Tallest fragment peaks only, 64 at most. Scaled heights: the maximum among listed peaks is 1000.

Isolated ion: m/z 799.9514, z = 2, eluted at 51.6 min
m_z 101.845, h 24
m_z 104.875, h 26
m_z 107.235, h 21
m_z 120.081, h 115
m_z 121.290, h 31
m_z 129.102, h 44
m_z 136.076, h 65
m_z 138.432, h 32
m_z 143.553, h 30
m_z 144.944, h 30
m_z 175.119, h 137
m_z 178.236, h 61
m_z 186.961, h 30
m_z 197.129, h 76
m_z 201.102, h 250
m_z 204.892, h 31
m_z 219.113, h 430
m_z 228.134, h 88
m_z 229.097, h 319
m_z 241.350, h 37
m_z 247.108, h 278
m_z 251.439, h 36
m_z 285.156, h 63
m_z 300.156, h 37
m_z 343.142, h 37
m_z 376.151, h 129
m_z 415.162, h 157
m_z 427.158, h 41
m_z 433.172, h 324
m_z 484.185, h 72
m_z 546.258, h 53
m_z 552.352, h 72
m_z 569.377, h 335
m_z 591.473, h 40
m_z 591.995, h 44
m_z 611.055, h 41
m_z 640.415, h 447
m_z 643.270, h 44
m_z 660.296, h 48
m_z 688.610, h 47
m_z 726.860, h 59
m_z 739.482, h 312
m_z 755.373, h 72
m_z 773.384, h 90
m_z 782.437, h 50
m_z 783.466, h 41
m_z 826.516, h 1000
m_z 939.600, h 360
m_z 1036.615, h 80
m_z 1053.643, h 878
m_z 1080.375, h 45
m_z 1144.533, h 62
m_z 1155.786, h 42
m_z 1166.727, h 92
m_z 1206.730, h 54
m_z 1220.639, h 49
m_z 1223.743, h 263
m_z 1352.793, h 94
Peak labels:
175.119 y1
569.377 y5
640.415 y6
739.482 y7
826.516 y8
939.600 y9
1053.643 y10
1166.727 y11
1223.743 y12
1352.793 y13
247.108 b2
376.151 b3
433.172 b4
546.258 b5
660.296 b6
773.384 b7
552.352 y5-17
1036.615 y10-17
1206.730 y12-17
229.097 b2-18
415.162 b4-18
643.270 b6-17
755.373 b7-18
219.113 a2
228.134 int. IN
285.156 int. GIN
300.156 int. EGI
120.081 F immonium
First choice: [Acetyl]-GFEGINLSVAPLALR, about even

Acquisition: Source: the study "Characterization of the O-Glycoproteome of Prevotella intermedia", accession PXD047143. The sample was prepared from Prevotella intermedia ATCC 25611 = DSM 20706. Conditions of this sample: strain: ATCC 25611. The digesting enzyme was trypsin. Spectra from Orbitrap Fusion Lumos.